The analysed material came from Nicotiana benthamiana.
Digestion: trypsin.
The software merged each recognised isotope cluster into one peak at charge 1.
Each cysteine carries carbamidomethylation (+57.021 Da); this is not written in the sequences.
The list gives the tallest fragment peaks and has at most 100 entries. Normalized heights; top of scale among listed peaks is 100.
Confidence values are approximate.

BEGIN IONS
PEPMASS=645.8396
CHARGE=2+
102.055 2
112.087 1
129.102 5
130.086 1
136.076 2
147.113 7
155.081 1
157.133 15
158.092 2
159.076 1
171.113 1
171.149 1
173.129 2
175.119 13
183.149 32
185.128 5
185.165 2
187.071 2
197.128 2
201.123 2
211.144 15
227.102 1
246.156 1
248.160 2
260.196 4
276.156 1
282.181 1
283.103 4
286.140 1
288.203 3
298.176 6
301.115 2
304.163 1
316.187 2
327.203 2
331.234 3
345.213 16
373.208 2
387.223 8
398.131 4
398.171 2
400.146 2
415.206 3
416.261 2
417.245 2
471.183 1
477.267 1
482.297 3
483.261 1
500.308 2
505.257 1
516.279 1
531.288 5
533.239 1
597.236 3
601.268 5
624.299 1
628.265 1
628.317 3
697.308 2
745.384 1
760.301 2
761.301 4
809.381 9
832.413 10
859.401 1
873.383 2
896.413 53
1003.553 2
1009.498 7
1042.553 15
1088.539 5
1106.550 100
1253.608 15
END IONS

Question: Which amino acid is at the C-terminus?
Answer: K (lysine).

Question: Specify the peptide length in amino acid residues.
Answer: Residues: 12.

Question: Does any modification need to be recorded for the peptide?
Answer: Yes. To report: oxidation on M8.

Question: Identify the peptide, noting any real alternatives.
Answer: AIPISGQM(+15.99)TQTK
Reliability: secure

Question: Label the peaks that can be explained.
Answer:
147.113 y(1)+
248.160 y(2)+
477.267 y(4)+
624.299 y(5)+
809.381 y(7)+
896.413 y(8)+
1009.498 y(9)+
505.257 y(9)++
1106.550 y(10)+
185.128 b(2)+
282.181 b(3)+
482.297 b(5)+
129.102 y(1)-H2O+
130.086 y(1)-NH3+
745.384 y(7)-CH4SO+
832.413 y(8)-CH4SO+
1042.553 y(10)-CH4SO+
1088.539 y(10)-H2O+
157.133 a(2)+
173.129 internal IS-CO
183.149 internal IP-CO
201.123 internal IS
211.144 internal IP
298.176 internal PIS